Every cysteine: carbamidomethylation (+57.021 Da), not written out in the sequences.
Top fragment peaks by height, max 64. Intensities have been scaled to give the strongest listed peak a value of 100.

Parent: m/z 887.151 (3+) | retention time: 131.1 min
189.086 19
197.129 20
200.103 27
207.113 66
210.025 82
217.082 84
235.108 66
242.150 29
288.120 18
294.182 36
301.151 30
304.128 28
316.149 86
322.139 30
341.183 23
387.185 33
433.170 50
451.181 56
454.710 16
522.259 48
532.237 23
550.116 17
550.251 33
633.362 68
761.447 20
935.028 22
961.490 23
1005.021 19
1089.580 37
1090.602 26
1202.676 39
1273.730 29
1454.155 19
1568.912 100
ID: YASEVLQAQTPVVALKEAQPELFK
Assignment confidence: 99%
Modified residues: none | Molecular formula: C122H195N29O37 | Explained intensity: 83% | Bonds covered: 12 of 23 | Source protein: Treble clef zinc finger domain-containing protein (LtaPh_1803400, A0A640KEX0) | Location: 126-149 | Taxon: Leishmania tarentolae | Residues the ladder does not order: Y1-A2, L6-Q7, A8-T10, P11-V13, E17-Q19, P20-L22, F23-K24
Ion assignments:
| m/z | ion |
|---|---|
| 1568.912 | y14 |
| 316.149 | int SEV |
| 217.082 | int SE |
| 633.362 | y5 |
| 235.108 | b2 |
| 207.113 | a2 |
| 451.181 | b4 |
| 433.170 | b4-H2O |
| 522.259 | a5 |
| 1202.676 | y10 |
| 1089.580 | y9 |
| 294.182 | y2 |
| 550.251 | b5 |
| 387.185 | int ASEV |
| 301.151 | int AQT |
| 322.139 | b3 |
| 1273.730 | y11 |
| 242.150 | int LQ |
| 304.128 | b3-H2O |
| 200.103 | int QA |
| 532.237 | b5-H2O |
| 961.490 | y8 |
| 935.028 | y17++ |
| 197.129 | int PV |
| 189.086 | int SE-CO |
| 288.120 | int ASE |

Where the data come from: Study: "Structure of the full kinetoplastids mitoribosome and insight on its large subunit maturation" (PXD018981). Species listed for the study: Leishmania tarentolae and Trypanosoma cruzi cruzi. Digested with trypsin. The mass spectrometer was Q Exactive.